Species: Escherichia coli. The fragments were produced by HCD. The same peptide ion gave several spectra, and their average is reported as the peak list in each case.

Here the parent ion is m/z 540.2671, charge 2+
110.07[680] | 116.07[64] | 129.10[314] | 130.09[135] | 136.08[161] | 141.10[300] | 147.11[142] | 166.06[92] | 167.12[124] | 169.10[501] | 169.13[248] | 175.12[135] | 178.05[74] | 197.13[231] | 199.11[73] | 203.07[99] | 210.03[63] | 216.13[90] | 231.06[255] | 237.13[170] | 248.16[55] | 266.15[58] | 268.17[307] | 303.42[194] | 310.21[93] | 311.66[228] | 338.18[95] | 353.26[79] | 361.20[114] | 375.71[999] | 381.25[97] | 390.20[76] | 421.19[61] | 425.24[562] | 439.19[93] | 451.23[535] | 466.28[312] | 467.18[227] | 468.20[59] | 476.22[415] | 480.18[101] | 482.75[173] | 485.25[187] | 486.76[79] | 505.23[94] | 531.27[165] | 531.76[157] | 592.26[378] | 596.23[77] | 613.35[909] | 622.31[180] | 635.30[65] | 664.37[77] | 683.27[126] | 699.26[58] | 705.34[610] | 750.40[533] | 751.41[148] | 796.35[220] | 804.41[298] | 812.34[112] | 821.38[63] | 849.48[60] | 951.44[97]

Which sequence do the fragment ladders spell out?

In neutral form, the 2+ precursor at m/z 540.2671 has a mass of 1078.520 Da.

y series | from C-terminus | start H2O + H+ (19.018):
y1 147.11: +128.09 = K
y3 466.28: +319.17 = a gap (could be R + Y, in either order)
y4 613.35: +147.07 = F
y5 750.40: +137.05 = H
y6 849.48: +99.08 = V
From the last y ion up to MH+: 230.05 = possibly D + D

The b series goes from the N-terminus, and its starting value is a proton (1.007):
b2 231.06: +230.05 = possibly D + D
b4 467.18: +236.12 = a gap (could be H + V, in either order)

From these steps alone: (230.05 Da)VHF(319.17 Da)K.

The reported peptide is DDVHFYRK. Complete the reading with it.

DD accounts for the 230.05 gap (calc. 230.054).
YR accounts for the 319.17 gap (calc. 319.164).
The whole peptide comes to 1078.520 Da, against 1078.520 measured.

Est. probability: 99%
Fragment annotation: imm(H) (110.07) | y1-H2O (129.10) | y1-NH3 (130.09) | imm(Y) (136.08) | y1 (147.11) | a2 (203.07) | b2 (231.06) | VH internal (237.13) | y5²⁺ (375.71) | y6²⁺ (425.24) | a4 (439.19) | y3 (466.28) | b4 (467.18) | y7²⁺ (482.75) | precursor-H2O²⁺ (531.27) | precursor-NH3²⁺ (531.76) | y4 (613.35) | y5 (750.40) | y5+i (751.41) | y6 (849.48)